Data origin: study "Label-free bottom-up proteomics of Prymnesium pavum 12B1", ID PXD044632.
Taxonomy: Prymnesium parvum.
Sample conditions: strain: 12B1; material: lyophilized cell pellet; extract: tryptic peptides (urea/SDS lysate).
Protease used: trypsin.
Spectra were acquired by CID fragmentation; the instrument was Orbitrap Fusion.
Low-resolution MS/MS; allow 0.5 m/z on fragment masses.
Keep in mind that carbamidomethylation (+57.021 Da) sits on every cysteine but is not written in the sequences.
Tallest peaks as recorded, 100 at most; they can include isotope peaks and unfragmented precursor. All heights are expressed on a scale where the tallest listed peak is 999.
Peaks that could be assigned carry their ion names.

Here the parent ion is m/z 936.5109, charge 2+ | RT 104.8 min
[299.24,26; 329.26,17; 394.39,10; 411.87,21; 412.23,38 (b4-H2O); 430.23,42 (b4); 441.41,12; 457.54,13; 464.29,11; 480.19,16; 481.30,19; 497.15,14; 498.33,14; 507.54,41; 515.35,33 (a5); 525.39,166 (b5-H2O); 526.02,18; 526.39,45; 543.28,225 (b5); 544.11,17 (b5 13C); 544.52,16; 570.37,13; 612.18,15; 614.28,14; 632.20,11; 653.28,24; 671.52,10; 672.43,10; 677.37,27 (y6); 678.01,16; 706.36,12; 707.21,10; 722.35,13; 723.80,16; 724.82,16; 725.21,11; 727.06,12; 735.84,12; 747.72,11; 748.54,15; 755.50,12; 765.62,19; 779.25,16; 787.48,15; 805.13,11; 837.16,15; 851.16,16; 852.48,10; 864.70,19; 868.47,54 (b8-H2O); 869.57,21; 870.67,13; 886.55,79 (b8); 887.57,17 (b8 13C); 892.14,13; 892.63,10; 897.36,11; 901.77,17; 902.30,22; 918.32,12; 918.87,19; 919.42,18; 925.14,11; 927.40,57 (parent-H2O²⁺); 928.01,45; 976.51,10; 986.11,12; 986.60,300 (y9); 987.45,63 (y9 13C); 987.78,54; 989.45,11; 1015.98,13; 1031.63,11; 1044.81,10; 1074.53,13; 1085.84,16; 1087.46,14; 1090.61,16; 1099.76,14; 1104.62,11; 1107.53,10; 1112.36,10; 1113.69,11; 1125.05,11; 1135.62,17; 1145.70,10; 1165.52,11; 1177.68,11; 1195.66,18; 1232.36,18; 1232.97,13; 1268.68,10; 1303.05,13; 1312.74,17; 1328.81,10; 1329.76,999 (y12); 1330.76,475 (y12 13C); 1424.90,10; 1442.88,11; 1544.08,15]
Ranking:
1. LSQTLPFVPLVNADTTR - good
Share of listed intensity explained: 66%
Backbone bonds with an ion: 4 of 16
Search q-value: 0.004
Protein match: NAD-dependent epimerase/dehydratase domain-containing protein (AB1Y20_009383, A0AB34K4B8)
Residues: 185-201
Organism: Prymnesium parvum
Neutral mass: 1871.007 Da